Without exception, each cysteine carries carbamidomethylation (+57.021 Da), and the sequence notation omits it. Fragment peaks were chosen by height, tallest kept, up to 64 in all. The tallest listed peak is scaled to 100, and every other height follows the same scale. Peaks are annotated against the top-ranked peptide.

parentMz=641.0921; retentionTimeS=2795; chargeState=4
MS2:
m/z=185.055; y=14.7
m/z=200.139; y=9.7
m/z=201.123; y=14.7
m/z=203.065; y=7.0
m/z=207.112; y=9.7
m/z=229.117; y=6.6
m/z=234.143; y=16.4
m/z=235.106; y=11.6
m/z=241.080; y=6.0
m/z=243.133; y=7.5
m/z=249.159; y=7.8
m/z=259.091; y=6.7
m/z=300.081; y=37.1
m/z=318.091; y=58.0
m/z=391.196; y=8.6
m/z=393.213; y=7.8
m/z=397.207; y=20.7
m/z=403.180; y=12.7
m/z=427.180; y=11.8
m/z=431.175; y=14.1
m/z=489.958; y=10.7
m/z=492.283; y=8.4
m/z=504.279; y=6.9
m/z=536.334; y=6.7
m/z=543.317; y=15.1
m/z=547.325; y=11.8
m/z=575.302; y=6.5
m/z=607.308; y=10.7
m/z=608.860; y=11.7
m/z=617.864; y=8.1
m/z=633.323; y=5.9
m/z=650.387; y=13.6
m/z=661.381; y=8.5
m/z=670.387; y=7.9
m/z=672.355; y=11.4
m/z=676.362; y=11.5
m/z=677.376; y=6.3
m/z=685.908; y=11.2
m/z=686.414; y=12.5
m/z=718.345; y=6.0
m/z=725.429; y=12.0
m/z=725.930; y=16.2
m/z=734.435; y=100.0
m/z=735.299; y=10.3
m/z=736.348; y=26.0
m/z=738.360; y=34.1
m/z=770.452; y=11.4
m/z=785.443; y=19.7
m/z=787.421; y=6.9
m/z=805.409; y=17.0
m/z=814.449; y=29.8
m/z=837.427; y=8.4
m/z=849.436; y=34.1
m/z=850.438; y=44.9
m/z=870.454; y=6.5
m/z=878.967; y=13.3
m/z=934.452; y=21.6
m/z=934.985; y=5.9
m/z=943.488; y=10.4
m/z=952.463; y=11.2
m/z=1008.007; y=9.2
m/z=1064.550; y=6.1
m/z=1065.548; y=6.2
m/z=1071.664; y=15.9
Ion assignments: [(200.139, "b2"), (234.143, "y2"), (397.207, "y3"), (489.958, "y12³⁺"), (543.317, "y8²⁺"), (547.325, "b5"), (650.387, "y10²⁺"), (672.355, "y16³⁺"), (676.362, "b6"), (685.908, "y11²⁺"), (686.414, "y11²⁺ isotope"), (725.429, "y12-H2O²⁺"), (725.930, "y12-NH3²⁺"), (734.435, "y12²⁺"), (805.409, "b7"), (814.449, "y13²⁺"), (870.454, "y14-NH3²⁺"), (878.967, "y14²⁺"), (934.452, "b8"), (934.985, "y15-NH3²⁺"), (943.488, "y15²⁺"), (1008.007, "y16²⁺"), (1064.550, "y17²⁺")]
Candidate sequences:
#1 AKAYLEEECPATLRKYLKYSK (99%)
Chemical formula: C116H185N29O34S
Precursor error: +1.3 ppm
Share of listed intensity explained: 41%
Bonds covered: 12 of 20
Measured neutral mass: 2560.339 Da
Order taken from the database: A1-K2, A3-Y4, T12-L13, R14-K18, S20-K21

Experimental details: The sample originates from Homo sapiens. Proteins were proteolysed with trypsin. Dissociation method: HCD.